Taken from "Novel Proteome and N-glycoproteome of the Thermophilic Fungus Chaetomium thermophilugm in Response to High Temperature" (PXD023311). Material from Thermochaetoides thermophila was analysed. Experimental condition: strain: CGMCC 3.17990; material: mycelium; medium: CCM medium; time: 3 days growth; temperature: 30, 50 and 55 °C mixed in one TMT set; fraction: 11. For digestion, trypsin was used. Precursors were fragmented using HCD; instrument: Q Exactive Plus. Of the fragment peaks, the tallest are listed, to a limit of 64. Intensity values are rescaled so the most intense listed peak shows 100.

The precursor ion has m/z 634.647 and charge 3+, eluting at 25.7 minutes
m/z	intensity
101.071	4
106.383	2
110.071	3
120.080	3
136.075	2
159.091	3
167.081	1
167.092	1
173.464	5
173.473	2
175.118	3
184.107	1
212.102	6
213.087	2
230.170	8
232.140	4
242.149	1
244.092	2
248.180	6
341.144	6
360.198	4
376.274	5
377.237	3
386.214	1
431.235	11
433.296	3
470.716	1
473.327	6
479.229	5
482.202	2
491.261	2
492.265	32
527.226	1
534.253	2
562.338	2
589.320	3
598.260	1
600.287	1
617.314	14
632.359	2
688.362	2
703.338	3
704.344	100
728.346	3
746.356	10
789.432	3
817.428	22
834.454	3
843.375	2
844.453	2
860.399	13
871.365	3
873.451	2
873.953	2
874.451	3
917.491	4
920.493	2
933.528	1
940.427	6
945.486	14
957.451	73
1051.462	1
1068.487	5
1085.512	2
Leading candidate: [TMT6plex]-FDPDIQPNEWAQGR
Match probability: 99%
Not ruled out: n/a
Modifications: a TMT 6/10/11-plex tag on the N-terminus | Monoisotopic mass: 1900.9271 Da | Share of listed intensity explained: 85% | Protein match: Dynamin-like GTPase MGM1, mitochondrial (MGM1, G0SGC7) | Residues: 707-720 | Measured neutral mass: 1900.919 Da
Fragment assignments:
101.071	4	immonium Q
106.383	2	unassigned
110.071	3	unassigned
120.080	3	immonium F
136.075	2	unassigned
159.091	3	immonium W
167.081	1	unassigned
167.092	1	unassigned
173.464	5	unassigned
173.473	2	unassigned
175.118	3	y1
184.107	1	PN-CO internal
212.102	6	PN internal
213.087	2	DP internal
230.170	8	tag ion
232.140	4	y2
242.149	1	IQ internal
244.092	2	NE internal
248.180	6	unassigned
341.144	6	PNE internal
360.198	4	y3
376.274	5	unassigned
377.237	3	b1
386.214	1	unassigned
431.235	11	y4
433.296	3	unassigned
470.716	1	y8-NH3++
473.327	6	unassigned
479.229	5	y8++
482.202	2	unassigned
491.261	2	unassigned
492.265	32	b2
527.226	1	PNEW internal
534.253	2	y9-H2O++
562.338	2	unassigned
589.320	3	b3
598.260	1	PNEWA internal
600.287	1	y5-NH3
617.314	14	y5
632.359	2	unassigned
688.362	2	unassigned
703.338	3	unassigned
704.344	100	b4
728.346	3	y6-H2O
746.356	10	y6
789.432	3	a5
817.428	22	b5
834.454	3	unassigned
843.375	2	y7-NH3
844.453	2	unassigned
860.399	13	y7
871.365	3	unassigned
873.451	2	unassigned
873.953	2	unassigned
874.451	3	unassigned
917.491	4	a6
920.493	2	unassigned
933.528	1	unassigned
940.427	6	y8-NH3
945.486	14	b6
957.451	73	y8
1051.462	1	unassigned
1068.487	5	y9-NH3
1085.512	2	y9